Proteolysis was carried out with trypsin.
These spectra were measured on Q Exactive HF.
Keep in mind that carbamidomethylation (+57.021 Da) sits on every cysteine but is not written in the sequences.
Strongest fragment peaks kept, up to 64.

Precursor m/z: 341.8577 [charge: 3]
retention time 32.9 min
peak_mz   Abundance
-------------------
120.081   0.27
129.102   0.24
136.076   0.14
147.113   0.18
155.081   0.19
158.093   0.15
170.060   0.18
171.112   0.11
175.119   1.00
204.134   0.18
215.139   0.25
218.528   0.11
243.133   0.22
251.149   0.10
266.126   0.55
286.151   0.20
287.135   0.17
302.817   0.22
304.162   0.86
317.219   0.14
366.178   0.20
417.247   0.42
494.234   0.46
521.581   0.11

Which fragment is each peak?
175.119 y1, 304.162 y2, 417.247 y3, 266.126 b3, 494.234 b5, 158.093 y1-NH3, 286.151 y2-H2O, 287.135 y2-NH3, 215.139 int(IE-CO), 243.133 int(IE), 251.149 int(HL), 366.178 int(HLD)

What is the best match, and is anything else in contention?
GAHLDLIER (confidence 99%)

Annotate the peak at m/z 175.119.
m/z 175.119 is labelled y1, which refers to the last residue (R), charge 1+.

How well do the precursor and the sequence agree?
Taking 341.8576 as the calculated m/z, the error equals +0.4 ppm.

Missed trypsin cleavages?
None.